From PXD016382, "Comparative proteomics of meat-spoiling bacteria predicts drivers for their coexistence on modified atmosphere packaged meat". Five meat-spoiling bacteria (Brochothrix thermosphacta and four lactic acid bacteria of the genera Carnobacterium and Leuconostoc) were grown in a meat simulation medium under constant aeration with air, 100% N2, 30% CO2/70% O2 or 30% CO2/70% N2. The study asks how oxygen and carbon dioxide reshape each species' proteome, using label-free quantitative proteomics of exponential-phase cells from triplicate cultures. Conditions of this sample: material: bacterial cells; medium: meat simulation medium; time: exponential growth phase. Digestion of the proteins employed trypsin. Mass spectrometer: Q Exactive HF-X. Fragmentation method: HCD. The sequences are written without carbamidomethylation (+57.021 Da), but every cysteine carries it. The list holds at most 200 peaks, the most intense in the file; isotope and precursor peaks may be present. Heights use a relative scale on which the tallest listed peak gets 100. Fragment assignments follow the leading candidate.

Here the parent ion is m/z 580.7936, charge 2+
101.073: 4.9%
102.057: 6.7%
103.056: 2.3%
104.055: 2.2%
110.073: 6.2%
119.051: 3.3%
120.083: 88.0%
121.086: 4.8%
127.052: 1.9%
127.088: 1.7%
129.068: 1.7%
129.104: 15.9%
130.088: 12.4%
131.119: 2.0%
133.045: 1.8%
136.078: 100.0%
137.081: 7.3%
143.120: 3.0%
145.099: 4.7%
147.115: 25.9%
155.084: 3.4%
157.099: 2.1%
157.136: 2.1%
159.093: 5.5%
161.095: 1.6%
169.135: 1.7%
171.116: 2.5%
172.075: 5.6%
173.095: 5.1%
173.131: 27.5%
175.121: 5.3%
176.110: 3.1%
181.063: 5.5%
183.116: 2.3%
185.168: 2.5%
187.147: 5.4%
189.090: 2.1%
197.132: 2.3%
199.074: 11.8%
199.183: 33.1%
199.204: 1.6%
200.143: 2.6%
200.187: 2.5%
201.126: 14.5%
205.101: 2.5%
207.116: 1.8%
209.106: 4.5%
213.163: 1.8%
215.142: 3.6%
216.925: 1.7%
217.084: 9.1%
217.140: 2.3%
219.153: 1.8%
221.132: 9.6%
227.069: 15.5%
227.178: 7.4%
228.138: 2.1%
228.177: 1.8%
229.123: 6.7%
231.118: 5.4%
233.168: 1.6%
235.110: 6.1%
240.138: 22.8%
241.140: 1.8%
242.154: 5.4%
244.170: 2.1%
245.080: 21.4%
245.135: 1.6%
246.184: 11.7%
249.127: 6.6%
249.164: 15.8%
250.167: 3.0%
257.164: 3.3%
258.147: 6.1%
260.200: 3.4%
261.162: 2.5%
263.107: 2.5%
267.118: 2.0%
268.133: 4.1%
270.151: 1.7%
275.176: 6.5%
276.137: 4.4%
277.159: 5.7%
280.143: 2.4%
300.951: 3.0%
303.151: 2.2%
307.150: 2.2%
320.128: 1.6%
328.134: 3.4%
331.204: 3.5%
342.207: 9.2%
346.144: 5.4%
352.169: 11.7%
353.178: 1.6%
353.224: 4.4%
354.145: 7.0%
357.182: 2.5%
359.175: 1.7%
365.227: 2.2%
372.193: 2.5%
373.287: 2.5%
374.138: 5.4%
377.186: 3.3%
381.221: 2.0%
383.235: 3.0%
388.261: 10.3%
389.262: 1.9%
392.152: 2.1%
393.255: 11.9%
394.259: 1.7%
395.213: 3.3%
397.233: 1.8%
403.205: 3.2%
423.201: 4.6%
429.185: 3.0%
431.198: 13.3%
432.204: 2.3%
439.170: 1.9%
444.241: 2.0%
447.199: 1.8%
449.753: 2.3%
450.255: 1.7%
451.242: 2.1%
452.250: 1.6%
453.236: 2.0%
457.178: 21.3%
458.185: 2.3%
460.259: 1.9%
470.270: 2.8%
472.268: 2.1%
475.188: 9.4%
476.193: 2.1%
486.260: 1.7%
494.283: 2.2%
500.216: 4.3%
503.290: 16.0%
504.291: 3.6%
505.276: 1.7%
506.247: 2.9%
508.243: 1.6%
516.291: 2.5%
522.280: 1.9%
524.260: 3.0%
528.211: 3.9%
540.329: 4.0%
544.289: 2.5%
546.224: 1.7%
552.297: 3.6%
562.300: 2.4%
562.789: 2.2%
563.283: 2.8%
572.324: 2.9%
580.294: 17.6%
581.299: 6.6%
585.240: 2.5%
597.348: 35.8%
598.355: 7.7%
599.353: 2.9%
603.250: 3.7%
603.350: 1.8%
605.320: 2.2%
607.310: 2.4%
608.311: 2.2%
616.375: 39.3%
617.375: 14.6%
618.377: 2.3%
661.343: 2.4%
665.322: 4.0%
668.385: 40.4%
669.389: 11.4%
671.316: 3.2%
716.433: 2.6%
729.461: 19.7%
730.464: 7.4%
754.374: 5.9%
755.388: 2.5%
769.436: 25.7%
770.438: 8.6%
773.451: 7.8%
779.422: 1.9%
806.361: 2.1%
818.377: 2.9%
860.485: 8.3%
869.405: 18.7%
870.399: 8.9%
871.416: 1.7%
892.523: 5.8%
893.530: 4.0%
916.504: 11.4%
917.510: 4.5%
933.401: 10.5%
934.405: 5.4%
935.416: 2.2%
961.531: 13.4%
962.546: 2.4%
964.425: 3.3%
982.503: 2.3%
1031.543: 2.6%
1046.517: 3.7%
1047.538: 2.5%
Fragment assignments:
147.115  y1
246.184  y2
393.255  y3
540.329  y4
597.348  y5
668.385  y6
769.436  y7
916.504  y8
245.080  b2
392.152  b3
129.104  y1-H2O
130.088  y1-NH3
449.753  y8-H2O++
227.069  b2-H2O
374.138  b3-H2O
475.188  b4-H2O
546.224  b5-H2O
603.250  b6-H2O
102.057  a1
217.084  a2
276.137  internal AGF
352.169  internal GFF
377.186  internal FTAG
451.242  internal GFFV
120.083  immonium F
121.086  immonium F iso1
394.259  y3 iso1
450.255  y8-H2O++ iso1
476.193  b4-H2O iso1
598.355  y5 iso1
599.353  y5 iso2
669.389  y6 iso1
770.438  y7 iso1
917.510  y8 iso1
Matches:
#1 EDFTAGFFVK (confidence 99%)
Modified residues: none
Chemical formula: C56H77N11O16
Calculated monoisotopic mass: 1159.5550 Da
Precursor error: +15.2 ppm
Share of listed intensity explained: 32%
Bonds covered: 8 of 9
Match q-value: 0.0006